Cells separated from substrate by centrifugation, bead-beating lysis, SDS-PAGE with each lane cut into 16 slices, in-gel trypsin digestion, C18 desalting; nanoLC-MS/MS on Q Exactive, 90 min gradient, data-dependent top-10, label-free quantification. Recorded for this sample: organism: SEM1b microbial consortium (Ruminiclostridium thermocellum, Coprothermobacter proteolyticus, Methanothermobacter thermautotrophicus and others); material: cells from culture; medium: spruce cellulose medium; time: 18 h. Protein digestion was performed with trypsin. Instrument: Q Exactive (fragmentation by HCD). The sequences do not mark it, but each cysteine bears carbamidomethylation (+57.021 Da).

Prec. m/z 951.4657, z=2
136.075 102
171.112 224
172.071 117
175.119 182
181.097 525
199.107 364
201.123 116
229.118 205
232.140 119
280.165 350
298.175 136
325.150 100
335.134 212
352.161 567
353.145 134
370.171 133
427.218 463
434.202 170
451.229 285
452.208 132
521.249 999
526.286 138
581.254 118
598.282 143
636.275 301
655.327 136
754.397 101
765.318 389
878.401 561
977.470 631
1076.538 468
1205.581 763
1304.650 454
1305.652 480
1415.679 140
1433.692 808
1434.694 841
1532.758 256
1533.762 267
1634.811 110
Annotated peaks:
171.112 PT-28 internal
172.071 b2
175.119 y1
181.097 PT-18 internal
199.107 PT internal
201.123 TV internal
229.118 VE internal
232.140 y2
280.165 PTV-18 internal
298.175 PTV internal
352.161 b4-18
353.145 b4-17
370.171 b4
427.218 PTVE internal
451.229 b5-18
452.208 b5-17
521.249 y5
581.254 b6-17
598.282 b6
636.275 y6
765.318 y7
878.401 y8
1304.650 y12
1305.652 y12 13C
1415.679 y13-18
1433.692 y13
1434.694 y13 13C
1532.758 y14
1533.762 y14 13C
Proposed peptide: GNPTVEAE[Methyl]VILEDGTMGR [80%]